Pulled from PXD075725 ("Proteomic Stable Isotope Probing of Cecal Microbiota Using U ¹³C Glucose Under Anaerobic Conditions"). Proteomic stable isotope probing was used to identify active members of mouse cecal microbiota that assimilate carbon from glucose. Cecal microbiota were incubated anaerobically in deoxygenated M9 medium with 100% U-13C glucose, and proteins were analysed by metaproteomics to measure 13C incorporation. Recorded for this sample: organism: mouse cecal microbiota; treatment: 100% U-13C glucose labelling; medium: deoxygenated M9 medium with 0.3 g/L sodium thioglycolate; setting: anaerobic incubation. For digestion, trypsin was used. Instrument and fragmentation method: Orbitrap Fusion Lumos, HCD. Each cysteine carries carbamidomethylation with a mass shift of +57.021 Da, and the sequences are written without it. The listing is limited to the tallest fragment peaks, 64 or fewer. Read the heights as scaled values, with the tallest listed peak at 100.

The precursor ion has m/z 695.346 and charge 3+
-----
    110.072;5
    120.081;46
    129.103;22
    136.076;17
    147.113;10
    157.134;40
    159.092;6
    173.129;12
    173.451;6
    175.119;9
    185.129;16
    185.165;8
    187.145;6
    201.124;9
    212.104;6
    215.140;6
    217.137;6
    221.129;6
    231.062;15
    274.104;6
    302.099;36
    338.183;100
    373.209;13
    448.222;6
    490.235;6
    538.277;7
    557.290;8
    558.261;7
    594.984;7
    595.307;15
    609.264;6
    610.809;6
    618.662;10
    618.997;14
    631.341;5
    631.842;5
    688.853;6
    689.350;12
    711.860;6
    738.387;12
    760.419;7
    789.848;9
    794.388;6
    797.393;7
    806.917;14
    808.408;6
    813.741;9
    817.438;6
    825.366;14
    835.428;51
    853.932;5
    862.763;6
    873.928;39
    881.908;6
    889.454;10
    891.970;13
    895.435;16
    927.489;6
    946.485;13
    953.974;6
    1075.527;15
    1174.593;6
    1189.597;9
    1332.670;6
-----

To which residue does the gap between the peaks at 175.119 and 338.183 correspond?
The gap amounts to 163.064; the matching residue is tyrosine (Y) at residue mass 163.063.

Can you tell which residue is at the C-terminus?
R = arginine.

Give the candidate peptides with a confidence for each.
1. DDALGHVDRPIPTMLDYR: 99%

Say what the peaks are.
{"110.072": "imm(H)", "136.076": "imm(Y)", "157.134": "AL-CO internal", "175.119": "y1", "185.129": "AL internal", "231.062": "b2", "274.104": "a3", "302.099": "b3", "338.183": "y2", "448.222": "y7^2", "490.235": "b9^2", "558.261": "PTMLD internal", "594.984": "y15^3", "595.307": "b11^2", "609.264": "b6", "618.662": "y16^3", "618.997": "y16^3 iso1", "631.341": "y10^2", "631.842": "y10^2 iso1", "688.853": "y11^2", "689.350": "parent-H2O^3", "738.387": "y12^2", "806.917": "y13^2", "835.428": "y14^2", "873.928": "b16^2", "891.970": "y15^2", "895.435": "y7", "927.489": "y16^2", "1189.597": "b11"}